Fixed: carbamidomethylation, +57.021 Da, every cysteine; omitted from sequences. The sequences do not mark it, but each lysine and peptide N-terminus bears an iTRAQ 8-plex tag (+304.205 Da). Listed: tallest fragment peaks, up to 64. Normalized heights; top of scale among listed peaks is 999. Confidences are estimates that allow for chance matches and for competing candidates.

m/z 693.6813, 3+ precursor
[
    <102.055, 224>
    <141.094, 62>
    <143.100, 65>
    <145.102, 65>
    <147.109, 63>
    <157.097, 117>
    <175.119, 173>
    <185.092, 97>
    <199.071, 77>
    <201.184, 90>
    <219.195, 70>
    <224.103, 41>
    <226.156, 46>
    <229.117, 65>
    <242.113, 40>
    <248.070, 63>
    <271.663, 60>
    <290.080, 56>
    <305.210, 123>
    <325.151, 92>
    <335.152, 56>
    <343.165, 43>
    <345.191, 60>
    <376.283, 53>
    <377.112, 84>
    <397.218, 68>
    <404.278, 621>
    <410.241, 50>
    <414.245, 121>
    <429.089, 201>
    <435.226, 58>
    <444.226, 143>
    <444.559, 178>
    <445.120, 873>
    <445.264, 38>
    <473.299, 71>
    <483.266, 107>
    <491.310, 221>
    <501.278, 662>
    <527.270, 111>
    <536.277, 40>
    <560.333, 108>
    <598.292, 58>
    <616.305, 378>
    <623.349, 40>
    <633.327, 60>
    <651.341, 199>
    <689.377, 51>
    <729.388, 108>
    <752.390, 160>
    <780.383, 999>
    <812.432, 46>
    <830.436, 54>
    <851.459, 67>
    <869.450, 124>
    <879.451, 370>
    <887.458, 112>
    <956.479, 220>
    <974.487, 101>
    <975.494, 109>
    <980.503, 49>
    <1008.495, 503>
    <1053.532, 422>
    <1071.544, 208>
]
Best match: VSCEVEPSGTIDSPAAR - 0.99
Calculated mass: 2078.0257 Da; Matched intensity: 77%; Bond coverage: 14 of 16; From protein: RAB2, member RAS oncogene family-like (Ralgdsl2, A0ABZ3NN63); Location: 506-522; Order taken from the database: P14-A16
Matched peaks:
[
    <102.055, 224> = immonium E
    <141.094, 62> = unassigned
    <143.100, 65> = unassigned
    <145.102, 65> = unassigned
    <147.109, 63> = unassigned
    <157.097, 117> = int PS-CO
    <175.119, 173> = y_1
    <185.092, 97> = int PS
    <199.071, 77> = unassigned
    <201.184, 90> = unassigned
    <219.195, 70> = unassigned
    <224.103, 41> = int PSG-H2O
    <226.156, 46> = unassigned
    <229.117, 65> = int EV
    <242.113, 40> = int PSG
    <248.070, 63> = int SC
    <271.663, 60> = unassigned
    <290.080, 56> = int CE
    <305.210, 123> = whole tag
    <325.151, 92> = unassigned
    <335.152, 56> = unassigned
    <343.165, 43> = int PSGT
    <345.191, 60> = unassigned
    <376.283, 53> = a_1
    <377.112, 84> = int SCE
    <397.218, 68> = y_4-NH3
    <404.278, 621> = b_1
    <410.241, 50> = unassigned
    <414.245, 121> = y_4
    <429.089, 201> = unassigned
    <435.226, 58> = y_9-H2O^2
    <444.226, 143> = y_9^2
    <444.559, 178> = unassigned
    <445.120, 873> = unassigned
    <445.264, 38> = unassigned
    <473.299, 71> = b_2-H2O
    <483.266, 107> = y_5-H2O
    <491.310, 221> = b_2
    <501.278, 662> = y_5
    <527.270, 111> = y_11-H2O^2
    <536.277, 40> = y_11^2
    <560.333, 108> = unassigned
    <598.292, 58> = y_6-H2O
    <616.305, 378> = y_6
    <623.349, 40> = a_3
    <633.327, 60> = b_3-H2O
    <651.341, 199> = b_3
    <689.377, 51> = unassigned
    <729.388, 108> = y_7
    <752.390, 160> = a_4
    <780.383, 999> = b_4
    <812.432, 46> = y_8-H2O
    <830.436, 54> = y_8
    <851.459, 67> = a_5
    <869.450, 124> = y_9-H2O
    <879.451, 370> = b_5
    <887.458, 112> = y_9
    <956.479, 220> = y_10-H2O
    <974.487, 101> = y_10
    <975.494, 109> = y_10 13C
    <980.503, 49> = a_6
    <1008.495, 503> = b_6
    <1053.532, 422> = y_11-H2O
    <1071.544, 208> = y_11
]

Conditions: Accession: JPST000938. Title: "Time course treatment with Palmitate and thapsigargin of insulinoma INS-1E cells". Taxonomy: Rattus rattus. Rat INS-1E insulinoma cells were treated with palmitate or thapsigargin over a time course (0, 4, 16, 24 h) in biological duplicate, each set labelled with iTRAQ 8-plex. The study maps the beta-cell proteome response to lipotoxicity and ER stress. Recorded for this sample: material: INS-1E insulinoma cells; strain: INS-1E. Enzymatic digestion was performed using trypsin. Peptides were fragmented with HCD and the spectra were recorded on LTQ Orbitrap Velos.